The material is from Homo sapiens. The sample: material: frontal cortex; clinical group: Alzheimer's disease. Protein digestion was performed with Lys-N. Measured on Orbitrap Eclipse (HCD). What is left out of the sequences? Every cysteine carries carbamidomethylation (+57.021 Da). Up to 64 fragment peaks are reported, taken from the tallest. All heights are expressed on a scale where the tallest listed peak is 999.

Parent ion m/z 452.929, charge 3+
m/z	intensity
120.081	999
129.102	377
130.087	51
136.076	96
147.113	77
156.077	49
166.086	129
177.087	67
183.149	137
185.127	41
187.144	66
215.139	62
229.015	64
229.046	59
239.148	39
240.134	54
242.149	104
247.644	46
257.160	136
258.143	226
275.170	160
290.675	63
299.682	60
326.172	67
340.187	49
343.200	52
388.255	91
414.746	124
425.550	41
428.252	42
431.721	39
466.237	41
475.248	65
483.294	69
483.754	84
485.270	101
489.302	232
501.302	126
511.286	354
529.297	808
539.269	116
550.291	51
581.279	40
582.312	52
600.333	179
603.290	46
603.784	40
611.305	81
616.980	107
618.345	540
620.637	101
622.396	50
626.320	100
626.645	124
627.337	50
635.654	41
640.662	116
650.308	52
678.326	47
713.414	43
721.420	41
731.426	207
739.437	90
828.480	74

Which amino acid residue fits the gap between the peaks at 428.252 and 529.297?
The step is 101.045; threonine (T) has residue mass 101.048 and matches it.

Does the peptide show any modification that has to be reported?
Negative.

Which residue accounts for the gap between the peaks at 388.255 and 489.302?
The gap is 101.047, which matches threonine (T), residue mass 101.048.

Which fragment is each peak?
129.102: y1-H2O
130.087: y1-NH3
147.113: y1
187.144: int TI-CO
215.139: int TI
242.149: int IQ
257.160: y2-H2O
258.143: y2-NH3
275.170: y2
340.187: int PLE
343.200: int TIQ
388.255: y3
414.746: y7++
428.252: b4
485.270: b9++
489.302: y4
501.302: a5
511.286: b5-H2O
529.297: b5
600.333: y5-H2O
618.345: y5
713.414: y6-H2O
721.420: b7-H2O
731.426: y6
739.437: b7
828.480: y7

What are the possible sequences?
KIEGTPLETIQK
How sure: secure

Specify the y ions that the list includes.
y1, y2, y3, y4, y5, y6 and y7.

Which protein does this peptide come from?
NADH dehydrogenase [ubiquinone] 1 beta subcomplex subunit 3 (NDUFB3, O43676), residues 23 to 34.